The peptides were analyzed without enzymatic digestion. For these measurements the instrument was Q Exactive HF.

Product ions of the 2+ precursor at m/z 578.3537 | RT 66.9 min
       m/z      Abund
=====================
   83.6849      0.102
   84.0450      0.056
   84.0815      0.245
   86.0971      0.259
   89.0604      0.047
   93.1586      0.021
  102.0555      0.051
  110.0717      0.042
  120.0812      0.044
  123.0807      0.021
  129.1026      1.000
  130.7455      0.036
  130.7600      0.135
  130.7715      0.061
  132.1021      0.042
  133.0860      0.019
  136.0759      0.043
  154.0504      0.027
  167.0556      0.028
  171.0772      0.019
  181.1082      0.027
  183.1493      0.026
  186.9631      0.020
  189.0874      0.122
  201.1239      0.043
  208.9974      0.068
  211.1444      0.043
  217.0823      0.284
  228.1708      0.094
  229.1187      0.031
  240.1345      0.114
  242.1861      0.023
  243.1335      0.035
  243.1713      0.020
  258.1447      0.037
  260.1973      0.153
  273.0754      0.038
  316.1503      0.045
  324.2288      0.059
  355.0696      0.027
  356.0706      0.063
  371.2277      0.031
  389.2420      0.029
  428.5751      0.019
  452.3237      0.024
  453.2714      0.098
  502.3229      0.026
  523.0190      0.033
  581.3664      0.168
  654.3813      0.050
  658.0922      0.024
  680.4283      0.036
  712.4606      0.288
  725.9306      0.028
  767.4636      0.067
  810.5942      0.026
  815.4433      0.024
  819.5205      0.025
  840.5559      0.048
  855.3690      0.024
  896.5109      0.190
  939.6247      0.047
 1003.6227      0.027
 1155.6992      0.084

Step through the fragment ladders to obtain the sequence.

The precursor sits at m/z 578.3537 with charge 2+, so the neutral mass is 1154.693 Da.

Reading the y ions from the C-terminus, with water plus a proton (19.018) as the start:
y1 132.1021: +113.0843 = L/I
y2 260.1973: +128.0952 = K
y3 389.2420: +129.0447 = E
y4 502.3229: +113.0809 = L/I
y6 712.4606: +210.1377 = a gap that could be L/I + P
y7 840.5559: +128.0953 = K
y8 939.6247: +99.0688 = V
Last y -> MH+ (whole peptide): 216.08 = a gap that could be C + L/I, or D + T, or E + S

b-ion ladder, read starting at the N-terminus, from a single proton (1.007):
b2 217.0823: +216.0750 = a gap that could be C + L/I, or D + T, or E + S
b3 316.1503: +99.0680 = V
b? 654.3813: +338.2310 = an unread stretch
b? 767.4636: +113.0823 = L/I
b? 896.5109: +129.0473 = E
Delta (MH+ - H2O - last b): 241.18 = a gap that could be K + L/I

Reading, N- to C-terminus: <gap 216.0750>VK<gap 210.1377>LEKL (unresolved stretches are given as masses). Each L may be isoleucine.

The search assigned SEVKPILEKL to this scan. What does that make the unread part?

216.0750 = SE (calculated 216.075)
210.1377 = PI (calculated 210.137)
Whole peptide: calculated 1154.691 Da, measured 1154.693.

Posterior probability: 99%
What each peak is: y6 (712.46) | b2 (217.08) | imm. L/I (86.10) | imm. K-NH3 (84.08) | b8 (896.51) | internal PILEK (581.37) | y2 (260.20) | a2 (189.09) | internal PILE (453.27) | precursor (1155.70) | b7 (767.46) | internal PIL (324.23) | imm. E-H2O (84.05) | imm. E (102.06) | b6 (654.38) | y7 (840.56) | y8 (939.62) | b3 (316.15) | y1 (132.10) | y3-H2O (371.23) | y3 (389.24) | y4 (502.32) | internal KPIL (452.32) | y2-H2O (242.19) | y2-NH3 (243.17)